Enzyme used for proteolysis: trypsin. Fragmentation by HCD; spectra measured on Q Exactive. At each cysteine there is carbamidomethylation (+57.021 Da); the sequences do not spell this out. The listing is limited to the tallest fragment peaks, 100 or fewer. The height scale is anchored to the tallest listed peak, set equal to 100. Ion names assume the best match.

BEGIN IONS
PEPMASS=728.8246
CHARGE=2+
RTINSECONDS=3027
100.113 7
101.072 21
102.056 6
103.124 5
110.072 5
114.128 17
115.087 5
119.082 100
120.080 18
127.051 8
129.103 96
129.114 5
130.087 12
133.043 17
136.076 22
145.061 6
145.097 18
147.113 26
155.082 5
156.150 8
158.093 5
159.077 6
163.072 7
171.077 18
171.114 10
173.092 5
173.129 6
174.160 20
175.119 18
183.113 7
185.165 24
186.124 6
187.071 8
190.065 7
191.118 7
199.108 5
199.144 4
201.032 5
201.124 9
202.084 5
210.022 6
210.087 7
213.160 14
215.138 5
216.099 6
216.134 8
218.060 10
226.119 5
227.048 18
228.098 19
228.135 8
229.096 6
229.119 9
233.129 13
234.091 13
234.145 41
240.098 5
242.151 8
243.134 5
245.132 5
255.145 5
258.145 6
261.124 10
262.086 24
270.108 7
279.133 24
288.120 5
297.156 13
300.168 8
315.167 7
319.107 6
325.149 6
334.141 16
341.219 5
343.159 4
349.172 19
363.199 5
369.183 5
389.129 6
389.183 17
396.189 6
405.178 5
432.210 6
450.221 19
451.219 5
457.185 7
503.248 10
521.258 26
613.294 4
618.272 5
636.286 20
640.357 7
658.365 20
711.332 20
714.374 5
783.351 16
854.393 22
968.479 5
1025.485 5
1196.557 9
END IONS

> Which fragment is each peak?
y1 147.113, y2 234.145, y3 349.172, y4 450.221, y5 521.258, y6 636.286, y7 783.351, y8 854.393, b2 262.086, b3 319.107, y1-H2O 129.103, y1-NH3 130.087, y2-H2O 216.134, y4-H2O 432.210, y5-H2O 503.248, y6-H2O 618.272, a2 234.091, GLA internal 242.151, DAT-H2O internal 270.108, DAT internal 288.120, AFD internal 334.141, AFDA internal 405.178, imm F 120.080, imm C(cam) 133.043

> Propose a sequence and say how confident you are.
TCGNGLAFDATDSK (confidence 99%)